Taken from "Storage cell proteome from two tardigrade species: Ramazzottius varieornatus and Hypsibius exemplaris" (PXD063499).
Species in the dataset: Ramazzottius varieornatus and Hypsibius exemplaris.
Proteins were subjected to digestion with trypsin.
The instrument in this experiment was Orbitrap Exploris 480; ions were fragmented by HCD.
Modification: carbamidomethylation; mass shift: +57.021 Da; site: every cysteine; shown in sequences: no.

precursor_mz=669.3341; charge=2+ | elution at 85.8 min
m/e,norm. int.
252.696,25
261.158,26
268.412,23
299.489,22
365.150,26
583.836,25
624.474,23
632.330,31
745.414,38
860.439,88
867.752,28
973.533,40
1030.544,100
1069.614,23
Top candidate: SGYGLDLENELK - 90%
Modifications: none; Formula: C58H92N14O22; Theoretical neutral mass: 1336.6511 Da; Precursor mass error: +1.9 ppm; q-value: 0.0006
Fragment assignments: {"b4": 365.150, "y5": 632.330, "y6": 745.414, "y7": 860.439, "y8": 973.533, "y9": 1030.544}